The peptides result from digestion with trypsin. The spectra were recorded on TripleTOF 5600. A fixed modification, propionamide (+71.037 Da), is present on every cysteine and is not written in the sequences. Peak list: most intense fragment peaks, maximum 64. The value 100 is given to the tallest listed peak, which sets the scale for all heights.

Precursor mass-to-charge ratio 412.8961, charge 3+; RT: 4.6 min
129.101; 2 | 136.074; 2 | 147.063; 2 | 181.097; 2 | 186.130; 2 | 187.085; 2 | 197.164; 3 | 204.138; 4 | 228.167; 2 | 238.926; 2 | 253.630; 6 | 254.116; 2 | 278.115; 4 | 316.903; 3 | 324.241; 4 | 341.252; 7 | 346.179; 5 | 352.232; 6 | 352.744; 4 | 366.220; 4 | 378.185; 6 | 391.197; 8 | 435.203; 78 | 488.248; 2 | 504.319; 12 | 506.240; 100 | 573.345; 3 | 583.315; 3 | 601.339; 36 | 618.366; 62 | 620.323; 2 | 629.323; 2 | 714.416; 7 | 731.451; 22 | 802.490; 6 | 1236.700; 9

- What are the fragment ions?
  [(204.138, "y2"), (378.185, "y3"), (435.203, "y4"), (506.240, "y5"), (228.167, "b2"), (341.252, "b3"), (504.319, "b4"), (618.366, "b5"), (731.451, "b6"), (366.220, "b6^2+"), (802.490, "b7"), (601.339, "b5-NH3"), (714.416, "b6-NH3"), (278.115, "int YN"), (391.197, "int IYN"), (136.074, "Y immonium")]

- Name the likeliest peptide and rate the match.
  KVIYNIAGCGK
Probability correct: 0.99
Lower-ranked matches: none

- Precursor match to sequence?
  From the calculated m/z, 412.8972, an error of -2.5 ppm follows.

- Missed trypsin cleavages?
  1 (after K1).

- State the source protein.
  Alpha-1,4 glucan phosphorylase (A0A8C4DX29), residues 801 to 811; it is shared, with other genes numbering 9.